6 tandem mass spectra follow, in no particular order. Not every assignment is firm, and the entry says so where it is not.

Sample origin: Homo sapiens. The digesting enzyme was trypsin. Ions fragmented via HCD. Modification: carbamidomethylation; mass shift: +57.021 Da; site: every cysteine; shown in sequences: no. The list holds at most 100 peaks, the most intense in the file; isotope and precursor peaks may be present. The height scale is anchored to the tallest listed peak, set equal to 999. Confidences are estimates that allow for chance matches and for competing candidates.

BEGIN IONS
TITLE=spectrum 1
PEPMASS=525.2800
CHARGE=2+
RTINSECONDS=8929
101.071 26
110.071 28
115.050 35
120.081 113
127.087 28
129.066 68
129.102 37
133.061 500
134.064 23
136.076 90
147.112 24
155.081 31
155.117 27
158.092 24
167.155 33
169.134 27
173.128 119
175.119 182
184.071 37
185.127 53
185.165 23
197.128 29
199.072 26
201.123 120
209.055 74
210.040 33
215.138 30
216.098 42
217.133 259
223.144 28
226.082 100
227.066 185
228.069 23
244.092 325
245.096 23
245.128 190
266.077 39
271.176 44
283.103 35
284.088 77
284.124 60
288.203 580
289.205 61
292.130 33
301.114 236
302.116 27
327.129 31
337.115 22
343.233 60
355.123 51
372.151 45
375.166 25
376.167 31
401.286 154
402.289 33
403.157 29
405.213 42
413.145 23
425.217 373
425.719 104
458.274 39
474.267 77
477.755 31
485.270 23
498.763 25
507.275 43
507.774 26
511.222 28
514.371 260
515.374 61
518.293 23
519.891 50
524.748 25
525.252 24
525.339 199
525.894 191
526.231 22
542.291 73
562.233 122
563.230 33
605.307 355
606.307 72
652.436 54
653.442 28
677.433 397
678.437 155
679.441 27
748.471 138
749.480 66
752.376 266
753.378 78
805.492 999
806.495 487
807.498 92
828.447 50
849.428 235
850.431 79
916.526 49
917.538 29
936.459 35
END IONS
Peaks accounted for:
175.119	y(1) +R
288.203	y(2) +L
401.286	y(3) +I
514.371	y(4) +L
677.433	y(5) +Y
748.471	y(6) +A
805.492	y(7) +G
244.092	b(2) +DQ
301.114	b(3) +G
372.151	b(4) +A
158.092	y(1)-NH3
271.176	y(2)-NH3
916.526	y(8)-NH3
226.082	b(2)-H2O
227.066	b(2)-NH3
283.103	b(3)-H2O
284.088	b(3)-NH3
355.123	b(4)-NH3
216.098	a(2)
129.066	int. GA
292.130	int. GAY
405.213	int. GAYL
101.071	immonium Q
136.076	immonium Y
228.069	b(2)-NH3 iso1
245.096	b(2) iso1
289.205	y(2) iso1
302.116	b(3) iso1
402.289	y(3) iso1
515.374	y(4) iso1
678.437	y(5) iso1
679.441	y(5) iso2
749.480	y(6) iso1
806.495	y(7) iso1
807.498	y(7) iso2
Candidate: DQGAYLILR isolated at M+1, high, 90%

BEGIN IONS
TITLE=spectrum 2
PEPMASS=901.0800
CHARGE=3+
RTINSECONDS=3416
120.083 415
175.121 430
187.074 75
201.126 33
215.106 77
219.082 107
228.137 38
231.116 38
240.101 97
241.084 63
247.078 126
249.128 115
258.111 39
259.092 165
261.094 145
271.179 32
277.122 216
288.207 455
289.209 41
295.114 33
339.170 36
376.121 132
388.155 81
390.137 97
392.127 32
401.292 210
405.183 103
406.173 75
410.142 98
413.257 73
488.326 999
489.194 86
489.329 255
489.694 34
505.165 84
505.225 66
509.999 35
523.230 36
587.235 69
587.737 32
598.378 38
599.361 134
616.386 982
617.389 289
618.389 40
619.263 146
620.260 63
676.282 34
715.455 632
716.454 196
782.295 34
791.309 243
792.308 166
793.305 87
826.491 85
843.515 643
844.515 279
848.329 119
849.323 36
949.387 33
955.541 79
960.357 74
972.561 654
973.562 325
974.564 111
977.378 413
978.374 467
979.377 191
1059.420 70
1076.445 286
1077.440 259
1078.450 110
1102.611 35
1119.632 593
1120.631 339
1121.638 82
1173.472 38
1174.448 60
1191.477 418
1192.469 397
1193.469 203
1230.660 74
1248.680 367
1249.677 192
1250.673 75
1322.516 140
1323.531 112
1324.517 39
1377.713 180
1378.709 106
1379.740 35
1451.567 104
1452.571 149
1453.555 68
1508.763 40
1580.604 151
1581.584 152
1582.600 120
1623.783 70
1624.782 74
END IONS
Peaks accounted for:
175.121	y(1) +R
288.207	y(2) +I
401.292	y(3) +I
488.326	y(4) +S
616.386	y(5) +Q
715.455	y(6) +V
843.515	y(7) +Q
972.561	y(8) +E
1119.632	y(9) +F
1248.680	y(10) +E
1377.713	y(11) +E
1508.763	y(12) +M
1623.783	y(13) +D
271.179	y(2)-NH3
598.378	y(5)-H2O
599.361	y(5)-NH3
826.491	y(7)-NH3
413.257	y(7)-H2O++
955.541	y(8)-NH3
1102.611	y(9)-NH3
1230.660	y(10)-H2O
187.074	int. GE
201.126	int. SI
215.106	int. VD
219.082	int. DM-CO
228.137	int. LN
240.101	int. EQ-H2O
247.078	int. DM
249.128	int. EF-CO
258.111	int. EQ
261.094	int. ME
277.122	int. EF
376.121	int. DME
390.137	int. MEE
405.183	int. FEQ
505.165	int. DMEE
120.083	immonium F
289.209	y(2) iso1
489.329	y(4) iso1
617.389	y(5) iso1
618.389	y(5) iso2
716.454	y(6) iso1
844.515	y(7) iso1
973.562	y(8) iso1
974.564	y(8) iso2
1120.631	y(9) iso1
1121.638	y(9) iso2
1249.677	y(10) iso1
1250.673	y(10) iso2
1378.709	y(11) iso1
1624.782	y(13) iso1
Candidate: MFDLNGDGEVDMEEFEQVQSIIR, very high, 98%

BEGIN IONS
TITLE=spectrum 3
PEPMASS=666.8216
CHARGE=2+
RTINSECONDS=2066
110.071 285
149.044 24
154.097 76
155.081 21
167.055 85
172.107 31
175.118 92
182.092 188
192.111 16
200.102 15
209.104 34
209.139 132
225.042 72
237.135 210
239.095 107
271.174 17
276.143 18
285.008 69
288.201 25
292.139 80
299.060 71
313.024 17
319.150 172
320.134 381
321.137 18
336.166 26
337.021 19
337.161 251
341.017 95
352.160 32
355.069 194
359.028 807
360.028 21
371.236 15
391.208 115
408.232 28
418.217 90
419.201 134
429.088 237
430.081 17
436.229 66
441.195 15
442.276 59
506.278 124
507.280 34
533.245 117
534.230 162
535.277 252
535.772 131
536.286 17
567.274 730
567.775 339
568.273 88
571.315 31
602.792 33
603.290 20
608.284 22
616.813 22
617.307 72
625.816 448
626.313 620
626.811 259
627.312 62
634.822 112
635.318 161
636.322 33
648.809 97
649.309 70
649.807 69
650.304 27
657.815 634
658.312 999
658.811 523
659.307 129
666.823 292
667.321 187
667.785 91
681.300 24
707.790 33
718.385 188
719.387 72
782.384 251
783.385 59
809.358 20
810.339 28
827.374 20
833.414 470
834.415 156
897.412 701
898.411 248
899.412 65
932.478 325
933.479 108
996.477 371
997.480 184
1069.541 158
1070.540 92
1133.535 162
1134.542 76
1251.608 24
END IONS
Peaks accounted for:
175.118	y(1) +R
288.201	y(2) +L
506.278	y(4) +AM(ox)
635.318	y(5) +E
782.384	y(6) +F
897.412	y(7) +D
996.477	y(8) +V
1133.535	y(9) +H
567.274	y(9)++
602.792	y(10)++ +A
200.102	b(2) +QA
337.161	b(3) +H
436.229	b(4) +V
827.374	b(7) +DFE
271.174	y(2)-NH3
371.236	y(3)-CH4SO
442.276	y(4)-CH4SO
571.315	y(5)-CH4SO
617.307	y(5)-H2O
718.385	y(6)-CH4SO
833.414	y(7)-CH4SO
932.478	y(8)-CH4SO
1069.541	y(9)-CH4SO
535.277	y(9)-CH4SO++
182.092	b(2)-H2O
319.150	b(3)-H2O
320.134	b(3)-NH3
418.217	b(4)-H2O
419.201	b(4)-NH3
533.245	b(5)-H2O
534.230	b(5)-NH3
681.300	b(6)-NH3
809.358	b(7)-H2O
810.339	b(7)-NH3
441.195	b(8)-NH3++
172.107	a(2)
408.232	a(4)
634.822	prec-CH4SO++
657.815	prec-H2O++
658.312	prec-NH3++
666.823	prec++
209.104	int. AH
209.139	int. HV-CO
237.135	int. HV
352.160	int. HVD
110.071	immonium H
321.137	b(3)-NH3 iso1
507.280	y(4) iso1
567.775	y(9)++ iso1
568.273	y(9)++ iso2
603.290	y(10)++ iso1
636.322	y(5) iso1
658.811	prec-NH3++ iso1
659.307	prec-NH3++ iso2
667.321	prec++ iso1
719.387	y(6)-CH4SO iso1
783.385	y(6) iso1
834.415	y(7)-CH4SO iso1
898.411	y(7) iso1
899.412	y(7) iso2
933.479	y(8)-CH4SO iso1
997.480	y(8) iso1
1070.540	y(9)-CH4SO iso1
1134.542	y(9) iso1
Candidate: QAHVDFEAM(ox)LR, very high, 99%

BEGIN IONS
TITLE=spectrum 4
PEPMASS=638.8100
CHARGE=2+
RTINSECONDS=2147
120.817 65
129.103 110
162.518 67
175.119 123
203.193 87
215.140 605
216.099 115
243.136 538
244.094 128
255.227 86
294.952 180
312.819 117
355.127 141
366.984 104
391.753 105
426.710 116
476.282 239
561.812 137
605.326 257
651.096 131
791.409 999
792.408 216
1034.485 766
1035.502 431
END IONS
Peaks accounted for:
175.119	y(1) +R
476.282	y(4) +TSI
605.326	y(5) +E
791.409	y(6) +W
1034.485	y(8) +N(deam)Q
243.136	b(2) +LE
215.140	a(2)
216.099	int. N(deam)Q-CO
244.094	int. N(deam)Q
792.408	y(6) iso1
Candidate: LEN(deam)QWETSIR, low, 55%; alternatively LENQ(deam)WETSIR, very low, 30%
Positional isomers that this scan does not fully resolve.

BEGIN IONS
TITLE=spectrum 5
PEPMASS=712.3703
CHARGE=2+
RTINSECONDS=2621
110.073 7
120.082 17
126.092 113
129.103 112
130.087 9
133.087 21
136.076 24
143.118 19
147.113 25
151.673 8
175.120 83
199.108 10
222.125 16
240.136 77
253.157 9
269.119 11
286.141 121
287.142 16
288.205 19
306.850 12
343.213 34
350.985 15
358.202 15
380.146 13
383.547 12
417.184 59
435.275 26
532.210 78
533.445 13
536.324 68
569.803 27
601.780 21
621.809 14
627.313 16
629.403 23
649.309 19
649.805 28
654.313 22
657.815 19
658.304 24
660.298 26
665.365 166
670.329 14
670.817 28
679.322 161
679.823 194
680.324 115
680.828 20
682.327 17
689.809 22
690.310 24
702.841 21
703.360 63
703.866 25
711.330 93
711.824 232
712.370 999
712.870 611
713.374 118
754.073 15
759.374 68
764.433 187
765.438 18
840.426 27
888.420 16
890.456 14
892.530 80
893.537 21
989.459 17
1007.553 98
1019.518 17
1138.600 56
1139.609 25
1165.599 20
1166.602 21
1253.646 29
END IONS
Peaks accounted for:
175.120	y(1) +R
288.205	y(2) +L
435.275	y(3) +F
536.324	y(4) +T
665.365	y(5) +E
764.433	y(6) +V
892.530	y(7) +K
1007.553	y(8) +D
1138.600	y(9) +M
569.803	y(9)++
627.313	y(10)++ +D
286.141	b(2) +(ac)-KD
417.184	b(3) +M
532.210	b(4) +D
660.298	b(5) +K
759.374	b(6) +V
888.420	b(7) +E
989.459	b(8) +T
269.119	b(2)-NH3
143.118	a(1)
703.360	prec-H2O++
712.370	prec++
120.082	immonium F
287.142	b(2) iso1
703.866	prec-H2O++ iso1
712.870	prec++ iso1
713.374	prec++ iso2
765.438	y(6) iso1
893.537	y(7) iso1
1139.609	y(9) iso1
Candidate: (ac)-KDMDKVETFLR, very high, 99%

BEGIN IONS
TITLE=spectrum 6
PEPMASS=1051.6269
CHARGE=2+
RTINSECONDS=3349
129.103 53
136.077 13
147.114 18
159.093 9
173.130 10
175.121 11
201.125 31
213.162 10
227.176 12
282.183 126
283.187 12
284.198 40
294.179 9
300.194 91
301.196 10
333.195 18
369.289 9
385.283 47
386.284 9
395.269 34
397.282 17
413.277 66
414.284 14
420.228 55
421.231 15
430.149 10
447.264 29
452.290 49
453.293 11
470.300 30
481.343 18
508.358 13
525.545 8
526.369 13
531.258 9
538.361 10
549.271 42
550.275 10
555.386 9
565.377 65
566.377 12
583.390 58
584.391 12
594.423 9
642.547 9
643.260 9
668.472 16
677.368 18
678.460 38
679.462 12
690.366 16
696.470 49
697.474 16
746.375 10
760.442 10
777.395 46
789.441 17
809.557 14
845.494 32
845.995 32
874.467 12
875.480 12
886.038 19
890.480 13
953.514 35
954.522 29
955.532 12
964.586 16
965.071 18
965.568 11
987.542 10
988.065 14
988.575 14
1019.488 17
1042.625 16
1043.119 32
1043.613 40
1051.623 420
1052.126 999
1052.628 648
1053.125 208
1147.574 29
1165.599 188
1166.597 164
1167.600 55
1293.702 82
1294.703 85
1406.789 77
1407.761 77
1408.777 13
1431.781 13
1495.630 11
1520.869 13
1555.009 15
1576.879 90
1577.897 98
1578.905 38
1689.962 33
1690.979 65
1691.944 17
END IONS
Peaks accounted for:
147.114	y(1) +K
333.195	y(2) +W
420.228	y(3) +S
549.271	y(4) +E
677.368	y(5) +K
953.514	y(7) +LY
1165.599	y(9) +PD
1293.702	y(10) +K
1406.789	y(11) +L
760.442	y(12)++ +L
1576.879	y(13) +G
1689.962	y(14) +L
845.494	y(14)++
201.125	b(2) +LS
300.194	b(3) +V
413.277	b(4) +I
526.369	b(5) +L
583.390	b(6) +G
696.470	b(7) +L
809.557	b(8) +L
129.103	y(1)-H2O
531.258	y(4)-H2O
1147.574	y(9)-H2O
282.183	b(3)-H2O
395.269	b(4)-H2O
508.358	b(5)-H2O
565.377	b(6)-H2O
678.460	b(7)-H2O
173.130	a(2)
385.283	a(4)
668.472	a(7)
1042.625	prec-H2O++
1043.119	prec-NH3++
1051.623	prec++
213.162	int. VI
227.176	int. IL
284.198	int. ILG
397.282	int. ILGL
746.375	int. PDLYKE
136.077	immonium Y
159.093	immonium W
283.187	b(3)-H2O iso1
301.196	b(3) iso1
386.284	a(4) iso1
414.284	b(4) iso1
421.231	y(3) iso1
550.275	y(4) iso1
566.377	b(6)-H2O iso1
584.391	b(6) iso1
679.462	b(7)-H2O iso1
697.474	b(7) iso1
845.995	y(14)++ iso1
954.522	y(7) iso1
955.532	y(7) iso2
1043.613	prec-NH3++ iso1
1052.126	prec++ iso1
1052.628	prec++ iso2
1053.125	prec++ iso3
1166.597	y(9) iso1
1167.600	y(9) iso2
1294.703	y(10) iso1
1690.979	y(14) iso1
Candidate: LSVILGLLKPDLYKESWK, very high, 99%